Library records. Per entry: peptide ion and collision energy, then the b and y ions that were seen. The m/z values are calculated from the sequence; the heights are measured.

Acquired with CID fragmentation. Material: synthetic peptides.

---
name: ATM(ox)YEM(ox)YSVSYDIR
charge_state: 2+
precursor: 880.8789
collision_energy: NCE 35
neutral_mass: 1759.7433
x: [288.203, 320.127, 403.230, 420.217, 483.191, 566.293, 575.266, 612.233, 639.787, 653.325, 721.319, 752.394, 759.269, 794.837, 839.426, 845.360, 922.332, 1002.489, 1009.364, 1108.433, 1149.525, 1195.465, 1278.567, 1358.528, 1441.630, 1473.555, 1586.639, 1588.666]
int: [14, 3, 16, 1, 4, 19, 1, 8, 1, 100, 2, 23, 9, 9, 43, 10, 16, 18, 10, 20, 17, 6, 13, 2, 11, 9, 5, 1]
annotation: ["y2", "b3", "y3", "y7++", "b4", "y4", "y9++", "b5", "y10++", "y5", "y11++", "y6", "b6", "y12++", "y7", "y13++", "b7", "y8", "b8", "b9", "y9", "b10", "y10", "b11", "y11", "b12", "b13", "y12"]

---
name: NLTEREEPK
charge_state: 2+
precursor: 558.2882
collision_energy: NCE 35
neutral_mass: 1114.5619
x: [228.134, 244.166, 329.182, 372.188, 373.208, 394.201, 444.725, 458.225, 485.235, 501.267, 502.251, 614.326, 658.352, 743.368, 787.394, 872.411, 888.442, 969.464, 1001.526]
int: [6, 38, 3, 1, 9, 1, 16, 2, 3, 10, 2, 2, 9, 16, 9, 100, 30, 3, 1]
annotation: ["b2", "y2", "b3", "b6++", "y3", "y6++", "y7++", "b4", "b8++", "y8++", "y4", "b5", "y5", "b6", "y6", "b7", "y7", "b8", "y8"]

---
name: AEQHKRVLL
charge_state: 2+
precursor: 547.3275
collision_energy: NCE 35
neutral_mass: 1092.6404
x: [201.087, 245.186, 329.146, 344.254, 375.704, 383.258, 425.238, 447.288, 466.204, 481.780, 500.355, 511.809, 594.299, 628.450, 750.401, 765.509, 849.469, 893.568, 962.553]
int: [4, 2, 3, 1, 5, 6, 15, 11, 10, 100, 26, 6, 9, 24, 5, 23, 4, 4, 1]
annotation: ["b2", "y2", "b3", "y3", "b6++", "y6++", "b7++", "y7++", "b4", "b8++", "y4", "y8++", "b5", "y5", "b6", "y6", "b7", "y7", "b8"]

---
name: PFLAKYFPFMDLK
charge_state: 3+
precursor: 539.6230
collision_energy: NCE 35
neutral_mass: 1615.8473
x: [245.128, 253.636, 260.197, 279.176, 358.213, 360.708, 375.696, 429.250, 434.242, 449.231, 482.768, 506.264, 530.762, 556.302, 557.345, 621.823, 630.328, 653.333, 679.336, 686.870, 720.408, 735.878, 750.385, 760.405, 867.476, 897.454, 964.529, 1060.517, 1111.598, 1188.612, 1357.665]
int: [8, 1, 30, 1, 4, 1, 8, 4, 8, 3, 4, 3, 8, 2, 5, 2, 7, 3, 100, 45, 2, 2, 19, 20, 11, 3, 1, 2, 1, 1, 1]
annotation: ["b2", "y4++", "y2", "b5++", "b3", "b6++", "y6++", "b4", "b7++", "y7++", "b8++", "y4", "y8++", "b9++", "b5", "b10++", "y10++", "y5", "b11++", "y11++", "b6", "b12++", "y6", "y12++", "b7", "y7", "b8", "y8", "b9", "y9", "b11"]

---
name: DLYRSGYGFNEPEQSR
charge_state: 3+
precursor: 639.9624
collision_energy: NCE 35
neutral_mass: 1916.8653
x: [229.118, 260.130, 262.151, 308.656, 318.161, 346.672, 373.177, 390.210, 392.182, 428.203, 430.199, 503.733, 519.252, 530.248, 532.244, 548.283, 587.270, 613.775, 616.305, 651.791, 685.802, 692.336, 700.318, 745.348, 763.853, 764.839, 845.384, 855.400, 859.390, 872.384, 912.421, 1006.459, 1059.489, 1063.480, 1173.532, 1302.575, 1399.628]
int: [4, 1, 5, 30, 1, 2, 4, 5, 2, 5, 14, 8, 7, 23, 7, 8, 19, 8, 100, 94, 5, 7, 4, 14, 5, 7, 10, 16, 13, 5, 7, 1, 12, 1, 3, 12, 1]
annotation: ["b2", "y4++", "y2", "y5++", "b5++", "b6++", "y6++", "y3", "b3", "b7++", "y7++", "y8++", "y4", "b9++", "y9++", "b4", "b10++", "y10++", "y5", "b11++", "y12++", "b6", "b12++", "y6", "y13++", "b13++", "y14++", "b7", "y7", "b15++", "b8", "y8", "b9", "y9", "b10", "b11", "b12"]

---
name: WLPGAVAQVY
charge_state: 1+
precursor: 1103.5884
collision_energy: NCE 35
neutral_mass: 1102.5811
x: [397.223, 409.208, 454.245, 480.245, 525.282, 579.314, 624.350, 650.351, 695.388, 707.372, 804.425, 823.446, 917.509, 922.515]
int: [1, 1, 1, 1, 2, 2, 12, 1, 8, 1, 100, 17, 1, 70]
annotation: ["b3", "y3", "b4", "y4", "b5", "y5", "b6", "y6", "b7", "y7", "y8", "b8", "y9", "b9"]

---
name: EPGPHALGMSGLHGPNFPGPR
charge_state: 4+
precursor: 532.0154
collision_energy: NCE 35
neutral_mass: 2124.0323
x: [175.119, 213.627, 227.103, 272.172, 284.124, 287.161, 295.140, 329.193, 344.182, 351.682, 364.530, 380.193, 381.177, 383.537, 392.709, 412.548, 421.219, 426.246, 445.713, 447.884, 456.228, 475.235, 480.235, 489.749, 517.740, 536.609, 546.291, 567.272, 573.314, 574.282, 574.802, 582.295, 589.273, 599.623, 614.646, 618.318, 618.630, 633.653, 642.811, 650.981, 666.004, 671.322, 683.838, 687.357, 702.357, 712.349, 719.848, 759.378, 768.891, 776.870, 784.410, 804.409, 841.432, 890.419, 921.465, 927.441, 949.976, 975.968, 978.490, 998.502]
int: [1, 39, 1, 3, 1, 3, 1, 19, 1, 1, 1, 1, 1, 2, 1, 17, 1, 100, 1, 1, 9, 11, 18, 3, 4, 1, 9, 2, 2, 1, 21, 1, 1, 1, 1, 34, 40, 4, 1, 1, 2, 1, 11, 1, 1, 18, 1, 3, 35, 2, 1, 1, 67, 1, 1, 1, 1, 1, 1, 1]
annotation: ["y1", "y4++", "b2", "y2", "b3", "y5++", "b6++", "y3", "y6++", "b7++", "y10+++", "b8++", "b4", "y11+++", "y7++", "y12+++", "y8++", "y4", "b9++", "b14+++", "y13+++", "y14+++", "b15+++", "y9++", "b11++", "y16+++", "y10++", "b17+++", "y5", "b12++", "y11++", "y17+++", "b6", "b18+++", "y18+++", "y12++", "b19+++", "y19+++", "b13++", "b20+++", "y20+++", "b14++", "y13++", "y6", "b7", "y14++", "b15++", "b8", "y15++", "b16++", "y7", "y16++", "y8", "b9", "y18++", "b19++", "y19++", "b20++", "y9", "y20++"]

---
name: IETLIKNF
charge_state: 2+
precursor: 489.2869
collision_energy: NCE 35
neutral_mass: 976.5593
x: [166.086, 243.134, 261.158, 280.129, 317.700, 344.182, 368.224, 406.747, 408.224, 432.745, 457.266, 521.308, 570.350, 634.392, 698.445, 735.440, 812.488, 864.483]
int: [14, 49, 1, 22, 1, 14, 3, 8, 28, 1, 21, 29, 27, 13, 18, 100, 20, 4]
annotation: ["y1", "b2", "y4++", "y2", "y5++", "b3", "y6++", "b7++", "y3", "y7++", "b4", "y4", "b5", "y5", "b6", "y6", "b7", "y7"]

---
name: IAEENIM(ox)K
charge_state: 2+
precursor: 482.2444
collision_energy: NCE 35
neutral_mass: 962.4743
x: [147.113, 185.128, 261.141, 294.148, 314.171, 325.663, 390.184, 407.232, 425.702, 443.214, 521.275, 557.257, 650.318, 670.341, 779.360, 817.376, 850.398]
int: [2, 27, 1, 6, 5, 1, 7, 3, 7, 4, 10, 2, 22, 2, 100, 6, 31]
annotation: ["y1", "b2", "y4++", "y2", "b3", "y5++", "y6++", "y3", "y7++", "b4", "y4", "b5", "y5", "b6", "y6", "b7", "y7"]

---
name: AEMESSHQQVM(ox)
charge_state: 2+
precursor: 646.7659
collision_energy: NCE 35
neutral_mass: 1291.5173
x: [201.087, 265.122, 332.127, 373.169, 393.180, 416.685, 461.170, 481.206, 514.709, 521.239, 546.726, 548.202, 564.243, 611.247, 635.234, 658.298, 745.330, 772.293, 832.362, 900.352, 961.404, 1028.410, 1092.445, 1127.479]
int: [5, 27, 4, 1, 3, 1, 9, 1, 11, 4, 46, 3, 25, 2, 1, 6, 10, 7, 26, 9, 12, 56, 8, 100]
annotation: ["b2", "y2", "b3", "y6++", "y3", "y7++", "b4", "y8++", "b9++", "y4", "y9++", "b5", "b10++", "y10++", "b6", "y5", "y6", "b7", "y7", "b8", "y8", "b9", "y9", "b10"]

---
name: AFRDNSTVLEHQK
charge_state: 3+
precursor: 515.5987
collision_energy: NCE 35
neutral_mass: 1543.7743
x: [147.113, 206.619, 219.113, 271.140, 275.171, 327.682, 346.162, 375.214, 377.216, 412.230, 427.740, 446.220, 471.256, 490.241, 502.762, 528.278, 541.273, 567.283, 585.791, 604.284, 635.812, 654.357, 663.842, 691.316, 699.842, 737.376, 753.425, 792.363, 854.473, 891.432, 941.505, 1004.516, 1133.559]
int: [2, 2, 3, 1, 12, 30, 3, 7, 22, 23, 8, 13, 14, 10, 38, 7, 43, 3, 6, 12, 28, 100, 4, 17, 17, 6, 35, 26, 6, 29, 1, 3, 4]
annotation: ["y1", "y3++", "b2", "y4++", "y2", "y5++", "b6++", "b3", "y6++", "y3", "y7++", "b8++", "y8++", "b4", "b9++", "y9++", "y4", "b10++", "y10++", "b5", "b11++", "y5", "y11++", "b6", "b12++", "y12++", "y6", "b7", "y7", "b8", "y8", "b9", "b10"]

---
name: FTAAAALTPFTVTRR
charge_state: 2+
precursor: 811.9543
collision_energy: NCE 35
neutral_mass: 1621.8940
x: [249.123, 320.160, 331.220, 391.198, 432.268, 438.756, 462.235, 489.280, 531.336, 533.272, 545.822, 581.341, 616.859, 632.384, 646.356, 652.378, 687.896, 738.420, 747.404, 844.456, 876.505, 977.553, 991.525, 1090.637, 1092.572, 1161.674, 1191.641, 1232.711, 1292.688, 1303.748, 1374.785, 1448.790, 1475.833]
int: [6, 15, 5, 21, 8, 27, 21, 24, 12, 20, 30, 40, 57, 12, 12, 35, 66, 32, 21, 3, 100, 56, 3, 34, 6, 27, 4, 13, 1, 4, 3, 68, 1]
annotation: ["b2", "b3", "y2", "b4", "y3", "y7++", "b5", "y8++", "y4", "b6", "y9++", "y10++", "y11++", "y5", "b7", "y12++", "y13++", "y14++", "b8", "b9", "y7", "y8", "b10", "y9", "b11", "y10", "b12", "y11", "b13", "y12", "y13", "b14", "y14"]